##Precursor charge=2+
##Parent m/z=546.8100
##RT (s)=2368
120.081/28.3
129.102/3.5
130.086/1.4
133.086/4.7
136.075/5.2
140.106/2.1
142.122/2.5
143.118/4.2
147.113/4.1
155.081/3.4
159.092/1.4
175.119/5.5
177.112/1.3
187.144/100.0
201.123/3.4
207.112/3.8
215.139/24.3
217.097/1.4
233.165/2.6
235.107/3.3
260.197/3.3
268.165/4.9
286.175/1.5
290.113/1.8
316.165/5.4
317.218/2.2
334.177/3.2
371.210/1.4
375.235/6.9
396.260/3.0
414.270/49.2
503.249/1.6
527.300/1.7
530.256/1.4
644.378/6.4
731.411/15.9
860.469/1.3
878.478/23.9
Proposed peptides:
1. TLFSVMPGLK: very strong, 99%
Modified residues: none | Elemental formula: C51H85N11O13S | Matched intensity: 86% | Bonds covered: 7 of 9 | Protein's organism: Homo sapiens | Order taken from the database: T1-L2, V5-M6
Fragment matches: 187.144 a2, 414.270 y4, 120.081 immonium F, 215.139 b2, 878.478 y8, 731.411 y7, 644.378 y6, 316.165 internal FSV-H2O, 268.165 internal PGL, 147.113 y1, 207.112 internal FS-CO, 129.102 y1-H2O, 155.081 internal PG, 260.197 y2, 235.107 internal FS, 334.177 internal FSV, 396.260 y4-H2O, 317.218 y3, 130.086 y1-NH3, 217.097 internal FS-H2O, 860.469 y8-H2O

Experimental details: The sample was obtained from Homo sapiens. Experimental condition: material: urine; clinical group: healthy; extract: protein fraction (ultrafiltration retentate, digested); fraction: fraction 3-5; method: LC-MS/MS, Q Exactive. Fragmentation used: HCD.